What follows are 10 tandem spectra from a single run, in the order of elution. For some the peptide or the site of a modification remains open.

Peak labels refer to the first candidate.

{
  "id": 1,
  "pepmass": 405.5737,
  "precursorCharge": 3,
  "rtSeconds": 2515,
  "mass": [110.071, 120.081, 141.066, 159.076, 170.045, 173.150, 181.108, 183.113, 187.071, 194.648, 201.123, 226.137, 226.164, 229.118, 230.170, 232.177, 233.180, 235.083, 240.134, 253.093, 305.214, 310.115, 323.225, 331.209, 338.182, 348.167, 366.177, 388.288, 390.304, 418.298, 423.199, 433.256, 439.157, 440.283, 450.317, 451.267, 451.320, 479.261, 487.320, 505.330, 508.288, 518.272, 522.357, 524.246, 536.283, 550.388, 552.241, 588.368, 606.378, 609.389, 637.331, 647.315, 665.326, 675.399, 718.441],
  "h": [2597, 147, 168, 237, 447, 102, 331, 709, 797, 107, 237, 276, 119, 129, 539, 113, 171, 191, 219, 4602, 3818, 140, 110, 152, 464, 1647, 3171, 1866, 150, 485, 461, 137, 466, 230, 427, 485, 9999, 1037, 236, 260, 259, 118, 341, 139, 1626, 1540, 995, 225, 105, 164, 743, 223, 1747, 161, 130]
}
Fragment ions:
451.320  y(1) +K[TMTpro]
226.164  y(1)²⁺
550.388  y(2) +V
253.093  b(2) +HD
366.177  b(3) +I
479.261  b(4) +I
240.134  b(4)²⁺
536.283  b(5) +G
665.326  b(6) +E
718.441  y(4)-H2O
235.083  b(2)-H2O
348.167  b(3)-H2O
518.272  b(5)-H2O
647.315  b(6)-H2O
338.182  a(3)
451.267  a(4)
508.288  a(5)
637.331  a(6)
159.076  int(GE-CO)
187.071  int(GE)
201.123  int(DI-CO)
229.118  int(DI)
110.071  Imm-H
305.214  cleaved tag
Best candidate: HDIIGEVK[TMTpro], probability 0.99

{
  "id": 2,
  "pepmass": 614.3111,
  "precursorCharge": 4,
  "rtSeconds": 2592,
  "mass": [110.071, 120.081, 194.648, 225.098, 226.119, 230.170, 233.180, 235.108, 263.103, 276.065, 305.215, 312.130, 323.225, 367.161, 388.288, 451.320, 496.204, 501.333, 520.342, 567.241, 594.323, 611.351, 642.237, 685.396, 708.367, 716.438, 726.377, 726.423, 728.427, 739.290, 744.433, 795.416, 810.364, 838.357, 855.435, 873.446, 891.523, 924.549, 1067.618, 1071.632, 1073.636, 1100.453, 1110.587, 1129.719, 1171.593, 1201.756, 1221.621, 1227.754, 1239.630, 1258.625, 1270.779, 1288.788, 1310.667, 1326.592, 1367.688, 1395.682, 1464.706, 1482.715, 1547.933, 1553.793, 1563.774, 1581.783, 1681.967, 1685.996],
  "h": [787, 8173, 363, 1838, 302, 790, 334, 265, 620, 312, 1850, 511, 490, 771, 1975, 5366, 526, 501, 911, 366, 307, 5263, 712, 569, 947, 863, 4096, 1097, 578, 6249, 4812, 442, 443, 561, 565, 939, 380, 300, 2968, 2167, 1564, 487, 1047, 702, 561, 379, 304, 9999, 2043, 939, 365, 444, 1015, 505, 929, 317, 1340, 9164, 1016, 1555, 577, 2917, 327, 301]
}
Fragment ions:
451.320  y(1) +K[TMTpro]
611.351  y(2) +C[Carbamidomethyl]
726.377  y(3) +D
873.446  y(4) +F
225.098  b(2) +SH
312.130  b(3) +S
744.433  b(4) +K[TMTpro]
1110.587  b(8)
1239.630  b(9) +E
1310.667  b(10) +A
1367.688  b(11) +G
1482.715  b(12) +D
1581.783  b(13) +V
594.323  y(2)-NH3
708.367  y(3)-H2O
855.435  y(4)-H2O
726.423  b(4)-H2O
1221.621  b(9)-H2O
1464.706  b(12)-H2O
1563.774  b(13)-H2O
716.438  a(4)
1553.793  a(13)
235.108  int(FD-CO)
263.103  int(FD)
276.065  int(DC[Carbamidomethyl])
367.161  int(PPGD)
496.204  int(PPGDE)
520.342  int(SK[TMTpro])
567.241  int(PPGDEA)
110.071  Imm-H
120.081  Imm-F
305.215  cleaved tag
Best candidate: SHSK[TMTpro]PPGDEAGDVFDC[Carbamidomethyl]K[TMTpro], probability 0.99

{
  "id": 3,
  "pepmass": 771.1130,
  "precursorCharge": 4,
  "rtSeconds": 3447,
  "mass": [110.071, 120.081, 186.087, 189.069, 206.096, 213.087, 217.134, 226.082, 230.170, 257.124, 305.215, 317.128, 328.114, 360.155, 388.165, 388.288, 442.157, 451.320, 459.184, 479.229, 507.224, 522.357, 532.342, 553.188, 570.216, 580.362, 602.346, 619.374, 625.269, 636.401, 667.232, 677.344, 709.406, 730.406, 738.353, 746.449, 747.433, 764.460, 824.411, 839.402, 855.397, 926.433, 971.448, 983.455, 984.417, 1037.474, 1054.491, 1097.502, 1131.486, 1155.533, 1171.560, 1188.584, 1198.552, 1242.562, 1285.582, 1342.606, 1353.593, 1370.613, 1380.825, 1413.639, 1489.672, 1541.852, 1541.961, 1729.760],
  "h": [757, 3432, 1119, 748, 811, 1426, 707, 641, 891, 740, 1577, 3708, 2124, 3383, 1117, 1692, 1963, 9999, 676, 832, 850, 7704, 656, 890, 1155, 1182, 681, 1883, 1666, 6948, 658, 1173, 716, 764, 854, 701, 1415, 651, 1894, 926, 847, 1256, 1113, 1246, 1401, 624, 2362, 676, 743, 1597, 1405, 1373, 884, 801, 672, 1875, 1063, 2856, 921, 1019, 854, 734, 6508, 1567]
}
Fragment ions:
451.320  y(1) +K[TMTpro]
522.357  y(2) +A
636.401  y(3) +N
764.460  y(4) +Q
738.353  y(25)⁴⁺
189.069  b(2) +MG
317.128  b(3) +Q
388.165  b(4) +A
1242.562  b(13)
1370.613  b(14) +Q
1729.760  b(17) +PFD
619.374  y(3)-NH3
746.449  y(4)-H2O
747.433  y(4)-NH3
1188.584  y(8)-NH3
1353.593  b(14)-NH3
186.087  int(GQ)
213.087  int(PD)
257.124  int(GQA)
328.114  int(PDD)
360.155  int(PFD)
442.157  int(PDDN)
507.224  int(PFDF)
570.216  int(PDDNQ)
110.071  Imm-H
120.081  Imm-F
305.215  cleaved tag
Best candidate: MGQAGSTISNSHAQPFDFPDDNQNAK[TMTpro], probability 0.90

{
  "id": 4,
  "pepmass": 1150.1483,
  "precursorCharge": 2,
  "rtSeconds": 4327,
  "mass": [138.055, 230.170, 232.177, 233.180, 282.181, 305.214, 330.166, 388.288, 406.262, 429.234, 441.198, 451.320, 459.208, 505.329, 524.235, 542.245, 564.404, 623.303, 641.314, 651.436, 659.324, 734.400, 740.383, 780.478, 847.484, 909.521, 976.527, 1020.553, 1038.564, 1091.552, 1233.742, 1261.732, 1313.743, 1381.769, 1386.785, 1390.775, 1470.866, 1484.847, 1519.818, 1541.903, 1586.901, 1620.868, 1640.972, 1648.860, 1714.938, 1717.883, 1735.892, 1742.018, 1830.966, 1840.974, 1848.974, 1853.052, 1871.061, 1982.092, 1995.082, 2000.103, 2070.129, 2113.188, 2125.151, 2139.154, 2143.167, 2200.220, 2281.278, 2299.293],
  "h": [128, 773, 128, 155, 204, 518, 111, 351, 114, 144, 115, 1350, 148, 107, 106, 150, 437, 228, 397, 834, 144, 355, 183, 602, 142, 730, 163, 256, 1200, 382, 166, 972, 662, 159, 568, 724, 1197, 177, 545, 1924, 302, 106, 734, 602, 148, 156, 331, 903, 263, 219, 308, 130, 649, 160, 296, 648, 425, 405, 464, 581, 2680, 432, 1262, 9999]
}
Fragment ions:
451.320  y(1) +K[TMTpro]
564.404  y(2) +L
651.436  y(3) +S
780.478  y(4) +E
909.521  y(5) +E
1038.564  y(6) +E
1470.866  y(7) +K[TMTpro]
1541.903  y(8) +A
1640.972  y(9) +V
1742.018  y(10) +T
1871.061  y(11) +E
2000.103  y(12) +E
2113.188  y(13) +I
2200.220  y(14) +S
429.234  b(4)
659.324  b(6) +ET
1261.732  b(9) +VAK[TMTpro]
1390.775  b(10) +E
1519.818  b(11) +E
1648.860  b(12) +E
1735.892  b(13) +S
1848.974  b(14) +L
1020.553  y(6)-H2O
1853.052  y(11)-H2O
1982.092  y(12)-H2O
282.181  b(3)-H2O
641.314  b(6)-H2O
740.383  b(7)-H2O
1717.883  b(13)-H2O
1830.966  b(14)-H2O
1233.742  a(9)
1620.868  a(12)
2299.293  prec
330.166  int(SIE)
459.208  int(SIEE)
305.214  cleaved tag
Best candidate: VSIEETVAK[TMTpro]EEESLK[TMTpro], probability 0.99

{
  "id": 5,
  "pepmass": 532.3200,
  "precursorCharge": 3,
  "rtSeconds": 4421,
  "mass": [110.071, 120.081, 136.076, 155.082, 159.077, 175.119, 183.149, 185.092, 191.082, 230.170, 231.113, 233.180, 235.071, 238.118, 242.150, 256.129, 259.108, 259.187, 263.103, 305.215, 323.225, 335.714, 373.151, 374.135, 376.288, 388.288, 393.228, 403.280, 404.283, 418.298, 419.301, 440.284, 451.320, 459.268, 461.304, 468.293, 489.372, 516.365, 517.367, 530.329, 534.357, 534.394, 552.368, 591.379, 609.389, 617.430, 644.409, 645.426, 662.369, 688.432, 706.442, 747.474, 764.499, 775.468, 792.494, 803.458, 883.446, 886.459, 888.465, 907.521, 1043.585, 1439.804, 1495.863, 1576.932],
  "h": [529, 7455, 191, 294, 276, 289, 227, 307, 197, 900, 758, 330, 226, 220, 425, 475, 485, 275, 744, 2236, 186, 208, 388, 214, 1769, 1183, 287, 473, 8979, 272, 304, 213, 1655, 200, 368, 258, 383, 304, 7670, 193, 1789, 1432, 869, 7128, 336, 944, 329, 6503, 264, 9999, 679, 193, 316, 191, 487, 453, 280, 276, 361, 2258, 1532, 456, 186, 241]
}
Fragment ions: no ion series assigned
Best candidate: no peptide assigned

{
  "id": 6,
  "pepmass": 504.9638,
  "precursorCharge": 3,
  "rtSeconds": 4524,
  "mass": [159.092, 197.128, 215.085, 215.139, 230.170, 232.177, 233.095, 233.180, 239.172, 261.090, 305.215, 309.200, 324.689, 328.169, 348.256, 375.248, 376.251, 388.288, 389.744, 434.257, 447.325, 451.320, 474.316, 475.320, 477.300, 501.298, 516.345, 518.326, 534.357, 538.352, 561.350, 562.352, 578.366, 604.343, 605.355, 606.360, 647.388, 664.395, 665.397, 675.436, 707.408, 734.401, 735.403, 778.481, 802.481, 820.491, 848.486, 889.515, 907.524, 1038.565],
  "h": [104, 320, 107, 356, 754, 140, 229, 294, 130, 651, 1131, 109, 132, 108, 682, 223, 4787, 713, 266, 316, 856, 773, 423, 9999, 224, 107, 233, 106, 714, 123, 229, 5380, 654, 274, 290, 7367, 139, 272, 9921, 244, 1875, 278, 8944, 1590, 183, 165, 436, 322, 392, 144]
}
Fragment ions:
451.320  y(1) +K[TMTpro]
534.357  y(2) +T[Dehydrated]
665.397  y(3) +M
778.481  y(4) +I
389.744  y(4)²⁺
907.524  y(5) +E
1038.565  y(6) +M
376.251  b(1) +[TMTpro]-A
475.320  b(2) +V
606.360  b(3) +M
735.403  b(4) +E
848.486  b(5) +I
516.345  y(2)-H2O
647.388  y(3)-H2O
324.689  y(3)-NH3²⁺
889.515  y(5)-H2O
348.256  a(1)
447.325  a(2)
578.366  a(3)
707.408  a(4)
820.491  a(5)
215.085  int(MT[Dehydrated])
233.095  int(ME-CO)
261.090  int(ME)
328.169  int(IMT[Dehydrated])
305.215  cleaved tag
Best candidate: [TMTpro]-AVMEIMT[Dehydrated]K[TMTpro], probability 0.90

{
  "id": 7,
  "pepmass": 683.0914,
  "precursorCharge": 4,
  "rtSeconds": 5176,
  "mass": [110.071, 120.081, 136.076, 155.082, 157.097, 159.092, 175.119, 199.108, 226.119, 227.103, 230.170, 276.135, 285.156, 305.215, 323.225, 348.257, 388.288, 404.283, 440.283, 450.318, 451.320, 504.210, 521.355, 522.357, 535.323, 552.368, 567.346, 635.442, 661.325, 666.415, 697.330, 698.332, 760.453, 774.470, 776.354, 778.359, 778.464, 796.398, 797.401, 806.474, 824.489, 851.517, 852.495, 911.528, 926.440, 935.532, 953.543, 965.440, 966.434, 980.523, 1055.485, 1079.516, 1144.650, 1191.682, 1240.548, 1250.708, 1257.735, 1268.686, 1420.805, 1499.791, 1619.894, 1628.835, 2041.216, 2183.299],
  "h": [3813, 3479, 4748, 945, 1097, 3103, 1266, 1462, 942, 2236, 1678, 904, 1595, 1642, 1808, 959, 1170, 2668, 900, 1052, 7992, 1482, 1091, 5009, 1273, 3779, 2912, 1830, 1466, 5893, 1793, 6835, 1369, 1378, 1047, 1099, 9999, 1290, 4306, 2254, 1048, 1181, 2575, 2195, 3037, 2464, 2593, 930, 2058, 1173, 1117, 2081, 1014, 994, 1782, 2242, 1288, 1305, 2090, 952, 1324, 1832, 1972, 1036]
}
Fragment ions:
451.320  y(1) +K[TMTpro]
522.357  y(2) +A
635.442  y(3) +L
851.517  y(5) +SE
698.332  b(3) +[TMTpro]-YDD
797.401  b(4) +V
926.440  b(5) +E
1055.485  b(6) +E
440.283  a(1)
120.081  Imm-F
136.076  Imm-Y
305.215  cleaved tag
Best candidate: [TMTpro]-YDDVEEAN[Deamidated]YFQQASELAK[TMTpro], probability 0.45; or [TMTpro]-YDDVEEANYFQ[Deamidated]QASELAK[TMTpro], probability 0.20; or [TMTpro]-YDDVEEANYFQQ[Deamidated]ASELAK[TMTpro], probability 0.20

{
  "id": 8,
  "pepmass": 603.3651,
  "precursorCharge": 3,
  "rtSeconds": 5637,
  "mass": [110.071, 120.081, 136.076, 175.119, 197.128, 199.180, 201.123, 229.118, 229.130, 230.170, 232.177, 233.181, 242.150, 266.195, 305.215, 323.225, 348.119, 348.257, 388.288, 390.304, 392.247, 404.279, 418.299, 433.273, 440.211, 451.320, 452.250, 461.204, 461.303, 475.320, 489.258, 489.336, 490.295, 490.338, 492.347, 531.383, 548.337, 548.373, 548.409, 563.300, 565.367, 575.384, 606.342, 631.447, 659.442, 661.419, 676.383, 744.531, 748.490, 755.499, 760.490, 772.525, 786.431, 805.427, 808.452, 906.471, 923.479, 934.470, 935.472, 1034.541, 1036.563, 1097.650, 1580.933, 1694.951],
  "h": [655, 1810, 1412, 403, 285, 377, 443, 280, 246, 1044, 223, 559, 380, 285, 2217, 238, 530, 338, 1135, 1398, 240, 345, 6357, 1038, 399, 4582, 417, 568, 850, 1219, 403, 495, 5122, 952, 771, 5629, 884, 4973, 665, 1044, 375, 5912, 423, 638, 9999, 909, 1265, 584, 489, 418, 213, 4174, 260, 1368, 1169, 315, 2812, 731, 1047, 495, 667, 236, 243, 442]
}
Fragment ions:
451.320  y(1) +K[TMTpro]
548.373  y(2) +P
808.452  y(4) +D[Dehydrated]Y
923.479  y(5) +D
1036.563  y(6) +L
418.299  b(1) +[TMTpro]-I
531.383  b(2) +I
659.442  b(3) +Q
772.525  b(4) +L
1097.650  b(7) +LDD[Dehydrated]
755.499  b(4)-NH3
390.304  a(1)
631.447  a(3)
744.531  a(4)
201.123  int(LD-CO)
229.118  int(LD)
242.150  int(IQ)
136.076  Imm-Y
305.215  cleaved tag
Best candidate: [TMTpro]-IIQLLDD[Dehydrated]YPK[TMTpro], probability 0.80; or [TMTpro]-IIQLLD[Dehydrated]DYPK[TMTpro], probability 0.10
Same sequence; the site is what is uncertain.

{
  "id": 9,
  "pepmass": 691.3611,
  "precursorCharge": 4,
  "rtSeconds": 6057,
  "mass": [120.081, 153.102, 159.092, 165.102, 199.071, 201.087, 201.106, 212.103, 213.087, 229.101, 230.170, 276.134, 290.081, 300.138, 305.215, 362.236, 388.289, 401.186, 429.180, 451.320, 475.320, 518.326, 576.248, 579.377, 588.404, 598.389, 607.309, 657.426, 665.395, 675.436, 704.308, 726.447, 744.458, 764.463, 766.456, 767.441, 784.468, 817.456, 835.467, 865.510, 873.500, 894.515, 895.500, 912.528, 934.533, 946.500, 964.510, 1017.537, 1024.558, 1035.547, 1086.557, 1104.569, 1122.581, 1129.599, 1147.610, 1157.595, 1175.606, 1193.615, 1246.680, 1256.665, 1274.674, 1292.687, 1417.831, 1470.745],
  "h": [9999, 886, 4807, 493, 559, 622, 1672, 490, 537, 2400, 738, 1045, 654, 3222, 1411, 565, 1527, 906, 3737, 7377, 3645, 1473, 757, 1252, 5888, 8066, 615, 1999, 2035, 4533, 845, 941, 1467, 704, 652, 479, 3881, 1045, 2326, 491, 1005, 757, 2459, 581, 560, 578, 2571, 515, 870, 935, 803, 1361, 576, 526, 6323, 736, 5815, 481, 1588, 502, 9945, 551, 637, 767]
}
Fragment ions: no ion series assigned
Best candidate: not identified

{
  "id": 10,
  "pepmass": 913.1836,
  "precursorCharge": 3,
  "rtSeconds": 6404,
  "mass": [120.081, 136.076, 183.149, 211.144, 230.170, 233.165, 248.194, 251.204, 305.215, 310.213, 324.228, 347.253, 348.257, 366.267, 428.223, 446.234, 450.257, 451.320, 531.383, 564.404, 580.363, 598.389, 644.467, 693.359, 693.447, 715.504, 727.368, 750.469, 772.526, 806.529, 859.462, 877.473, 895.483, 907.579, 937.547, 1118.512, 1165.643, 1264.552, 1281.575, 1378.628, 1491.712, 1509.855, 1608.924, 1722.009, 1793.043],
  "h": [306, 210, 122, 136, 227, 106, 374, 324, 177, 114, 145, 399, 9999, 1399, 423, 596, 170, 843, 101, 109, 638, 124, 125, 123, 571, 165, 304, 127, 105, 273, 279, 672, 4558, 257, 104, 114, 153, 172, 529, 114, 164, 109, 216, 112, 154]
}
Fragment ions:
451.320  y(1) +K[TMTpro]
580.363  y(2) +E
693.447  y(3) +L
806.529  y(4) +L
907.579  y(5) +T
1118.512  b(10)
1281.575  b(11) +Y
1378.628  b(12) +P
1491.712  b(13) +L
1264.552  b(11)-NH3
233.165  a(2)
120.081  Imm-F
136.076  Imm-Y
305.215  cleaved tag
Best candidate: FLESVEGNQNYPLLLLTLLEK[TMTpro], probability 0.90

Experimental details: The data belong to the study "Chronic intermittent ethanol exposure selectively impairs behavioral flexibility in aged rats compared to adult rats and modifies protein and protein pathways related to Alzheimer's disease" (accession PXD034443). This one is from Rattus norvegicus. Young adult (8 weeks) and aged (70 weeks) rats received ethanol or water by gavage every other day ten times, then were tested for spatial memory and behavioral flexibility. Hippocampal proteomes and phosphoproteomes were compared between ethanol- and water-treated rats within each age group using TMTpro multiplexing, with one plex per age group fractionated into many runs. Recorded for this sample: material: hippocampus; time: young adult (8 weeks old at start); tmt mix: ethanol gavage and water gavage rats; fraction: 12. Proteolysis was carried out with trypsin. The spectra were recorded on Q Exactive HF.